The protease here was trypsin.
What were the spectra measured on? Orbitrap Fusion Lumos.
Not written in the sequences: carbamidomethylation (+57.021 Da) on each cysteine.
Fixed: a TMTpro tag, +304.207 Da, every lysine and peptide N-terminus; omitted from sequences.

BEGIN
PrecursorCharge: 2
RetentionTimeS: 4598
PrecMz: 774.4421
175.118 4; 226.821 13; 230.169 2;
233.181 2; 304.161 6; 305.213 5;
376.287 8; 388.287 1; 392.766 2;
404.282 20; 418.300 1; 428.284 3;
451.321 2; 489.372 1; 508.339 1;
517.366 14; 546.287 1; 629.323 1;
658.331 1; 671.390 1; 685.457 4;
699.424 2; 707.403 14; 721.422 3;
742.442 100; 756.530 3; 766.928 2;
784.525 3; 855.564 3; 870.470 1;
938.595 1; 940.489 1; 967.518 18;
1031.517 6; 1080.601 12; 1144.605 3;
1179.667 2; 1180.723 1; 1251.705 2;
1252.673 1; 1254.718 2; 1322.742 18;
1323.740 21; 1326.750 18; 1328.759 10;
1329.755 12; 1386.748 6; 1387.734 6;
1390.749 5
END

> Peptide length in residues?
Length: 11 residues.

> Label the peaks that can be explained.
175.118 = y1, 304.161 = y2, 305.213 = intact tag, 376.287 = a1, 404.282 = b1, 489.372 = a2, 517.366 = b2, 546.287 = y4, 629.323 = y5-CH4SO, 685.457 = b4, 742.442 = parent-CH4SO²⁺, 756.530 = a5, 784.525 = b5, 855.564 = b6, 870.470 = y8-CH4SO, 938.595 = b7-CH4SO, 967.518 = y9-CH4SO, 1031.517 = y9, 1080.601 = y10-CH4SO, 1144.605 = y10, 1180.723 = b9-CH4SO

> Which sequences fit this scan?
1. VLPAVAM[Oxidation]LEER, secure

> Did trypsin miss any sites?
No, none.